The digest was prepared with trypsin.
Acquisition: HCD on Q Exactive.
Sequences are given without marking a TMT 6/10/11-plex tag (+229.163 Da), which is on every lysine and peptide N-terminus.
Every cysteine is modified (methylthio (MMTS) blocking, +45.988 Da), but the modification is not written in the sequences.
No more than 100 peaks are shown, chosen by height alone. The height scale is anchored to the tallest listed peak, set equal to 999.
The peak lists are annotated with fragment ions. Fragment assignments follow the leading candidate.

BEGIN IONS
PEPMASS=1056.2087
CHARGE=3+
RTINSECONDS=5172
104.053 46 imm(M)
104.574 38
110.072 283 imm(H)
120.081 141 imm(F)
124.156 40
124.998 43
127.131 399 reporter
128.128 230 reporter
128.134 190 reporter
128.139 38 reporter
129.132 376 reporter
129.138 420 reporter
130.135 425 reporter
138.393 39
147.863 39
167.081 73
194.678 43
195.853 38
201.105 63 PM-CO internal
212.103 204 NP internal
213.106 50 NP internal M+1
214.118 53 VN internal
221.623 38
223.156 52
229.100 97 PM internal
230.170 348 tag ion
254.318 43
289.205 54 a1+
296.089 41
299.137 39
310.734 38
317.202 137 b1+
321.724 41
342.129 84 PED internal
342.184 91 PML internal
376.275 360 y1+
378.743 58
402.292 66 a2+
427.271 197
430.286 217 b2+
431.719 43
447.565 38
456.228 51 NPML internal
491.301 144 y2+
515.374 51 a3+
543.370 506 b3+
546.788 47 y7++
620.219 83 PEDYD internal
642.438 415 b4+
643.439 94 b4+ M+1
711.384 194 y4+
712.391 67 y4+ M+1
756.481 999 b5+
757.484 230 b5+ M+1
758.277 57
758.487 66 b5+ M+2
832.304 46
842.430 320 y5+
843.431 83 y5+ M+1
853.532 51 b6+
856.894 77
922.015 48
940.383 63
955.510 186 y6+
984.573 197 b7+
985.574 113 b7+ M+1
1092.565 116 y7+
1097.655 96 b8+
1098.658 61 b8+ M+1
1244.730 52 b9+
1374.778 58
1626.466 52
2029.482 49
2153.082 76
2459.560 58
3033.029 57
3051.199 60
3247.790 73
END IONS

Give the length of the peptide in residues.
Residue count: 23.

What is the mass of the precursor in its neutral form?
With 1.00728 as the proton mass, (m/z − 1.00728) × 3 = 3165.604 Da.

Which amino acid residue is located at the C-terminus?
K = lysine.

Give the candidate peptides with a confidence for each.
SLLVNPMLFPNPEDYDHLMGYDK
P(correct): 99%
Not ruled out: none found